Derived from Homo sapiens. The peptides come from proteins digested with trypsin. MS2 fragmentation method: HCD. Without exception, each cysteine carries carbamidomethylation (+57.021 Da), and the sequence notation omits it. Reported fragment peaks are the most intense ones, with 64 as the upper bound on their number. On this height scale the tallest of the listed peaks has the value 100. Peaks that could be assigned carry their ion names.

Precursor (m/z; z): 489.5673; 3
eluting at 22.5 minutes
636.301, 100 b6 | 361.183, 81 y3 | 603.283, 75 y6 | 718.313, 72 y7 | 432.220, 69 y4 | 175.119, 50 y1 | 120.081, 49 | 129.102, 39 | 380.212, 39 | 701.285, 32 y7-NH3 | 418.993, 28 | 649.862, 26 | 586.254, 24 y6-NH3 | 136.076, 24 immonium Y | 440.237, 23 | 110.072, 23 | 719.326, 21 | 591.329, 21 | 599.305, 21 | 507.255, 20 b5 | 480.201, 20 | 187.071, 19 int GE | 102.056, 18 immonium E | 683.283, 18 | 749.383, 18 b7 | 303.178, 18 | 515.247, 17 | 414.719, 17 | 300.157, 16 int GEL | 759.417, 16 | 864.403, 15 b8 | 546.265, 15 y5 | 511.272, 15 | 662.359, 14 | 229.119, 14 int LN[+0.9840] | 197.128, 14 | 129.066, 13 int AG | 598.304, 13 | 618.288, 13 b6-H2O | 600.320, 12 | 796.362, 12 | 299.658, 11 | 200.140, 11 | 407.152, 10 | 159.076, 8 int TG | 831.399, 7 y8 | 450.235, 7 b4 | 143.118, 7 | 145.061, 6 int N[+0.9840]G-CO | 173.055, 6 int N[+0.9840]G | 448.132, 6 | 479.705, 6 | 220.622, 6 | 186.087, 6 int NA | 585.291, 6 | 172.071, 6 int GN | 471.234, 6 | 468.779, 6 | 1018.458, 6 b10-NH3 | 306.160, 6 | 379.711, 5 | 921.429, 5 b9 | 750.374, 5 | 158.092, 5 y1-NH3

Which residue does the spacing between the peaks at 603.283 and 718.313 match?
Gap: 115.030 | Match: asparagine (N) with deamidation | Residue mass: 115.027

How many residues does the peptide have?
The peptide has 14 residues.

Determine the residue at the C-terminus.
Arginine [R].

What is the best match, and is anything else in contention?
{"KTGYGELN[+0.9840]GNAGER": "very high, 99%"}

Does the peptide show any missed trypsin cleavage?
The number of missed sites is 1: after K1.

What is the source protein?
FMR1-interacting protein NUFIP2 (NUFIP2, Q7Z417), residues 91 to 104.